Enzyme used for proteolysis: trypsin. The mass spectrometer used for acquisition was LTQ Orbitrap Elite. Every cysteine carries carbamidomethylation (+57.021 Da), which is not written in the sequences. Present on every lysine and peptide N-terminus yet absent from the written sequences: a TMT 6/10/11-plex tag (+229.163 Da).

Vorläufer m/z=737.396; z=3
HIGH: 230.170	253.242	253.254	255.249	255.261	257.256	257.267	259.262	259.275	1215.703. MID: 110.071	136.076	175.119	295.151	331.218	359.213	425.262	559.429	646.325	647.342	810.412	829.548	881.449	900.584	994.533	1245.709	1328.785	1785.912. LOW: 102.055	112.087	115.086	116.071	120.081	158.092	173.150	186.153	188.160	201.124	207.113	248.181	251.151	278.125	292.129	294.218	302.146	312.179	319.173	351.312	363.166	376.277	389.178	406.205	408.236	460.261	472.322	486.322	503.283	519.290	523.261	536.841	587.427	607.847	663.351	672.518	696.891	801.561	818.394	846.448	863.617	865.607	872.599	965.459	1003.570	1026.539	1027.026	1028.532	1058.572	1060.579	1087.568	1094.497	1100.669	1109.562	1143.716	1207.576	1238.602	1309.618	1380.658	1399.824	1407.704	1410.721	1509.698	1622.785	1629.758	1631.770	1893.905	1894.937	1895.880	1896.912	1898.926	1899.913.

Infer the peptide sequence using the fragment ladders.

Neutral precursor mass: 2209.166 Da, from m/z 737.396 at charge 3+.

y series (read from the C-terminus; start 19.018, water plus a proton):
y1 175.119: +156.101 = R
y2 312.179: +137.060 = H
y3 425.262: +113.083 = L/I
y? 818.394: +393.132 = residues left unassigned
y? 965.459: +147.065 = F
y? 1094.497: +129.038 = E
y? 1207.576: +113.079 = L/I
From the final y ion to the full peptide (MH+): 1002.60 = residues left unassigned

In the b series, reading runs from the N-terminus and begins at a proton (1.007):
b1 359.213: +358.206 = E with the terminal +229.16
b2 460.261: +101.048 = T
b? 646.325: +186.064 = a gap that could be W, or A + D, or E + G
b? 1003.570: +357.245 = K(+229.16)
b? 1245.709: +242.139 = a gap that could be E + L/I
b? 1785.912: +540.203 = residues left unassigned
Last b -> MH+ - H2O (whole peptide): 406.25 = residues left unassigned

Reading, N- to C-terminus: ET(186.064 Da)KLEF(393.132 Da)LHR (unresolved stretches are given as masses). L stands for leucine or isoleucine, which have the same mass.

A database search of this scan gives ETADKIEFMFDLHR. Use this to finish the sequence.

186.064: AD, 186.064 by calculation
393.132: MFD, 393.136 by calculation
Calculated mass 2209.161 Da; observed 2209.166 Da.

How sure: 99%
Fragment assignments: 230.170 = cleaved tag; 175.119 = y1+; 425.262 = y3+; 110.071 = imm H; 1245.709 = b7+; 646.325 = b4+; 1785.912 = b11+; 295.151 = y2-NH3+; 359.213 = b1+; 331.218 = a1+; 158.092 = y1-NH3+; 120.081 = imm F; 965.459 = y7+; 1003.570 = b5+; 1094.497 = y8+; 312.179 = y2+; 696.891 = b8++; 818.394 = y6+; 408.236 = y3-NH3+; 460.261 = b2+; 523.261 = y4-NH3+; 1207.576 = y9+; 102.055 = imm E; 112.087 = imm R-NH3
Probably mixed in: KLEAAEDIAYQLSGSR, 3+, precursor 737.08. Ions: 319.173 = y3+; 406.205 = y4+; 519.290 = y5+; 810.412 = y7+; 881.449 = y8+; 994.533 = y9+; 1100.669 = b6+; 1109.562 = y10+; 1215.703 = b7+; 1238.602 = y11+; 1328.785 = b8+; 1399.824 = b9+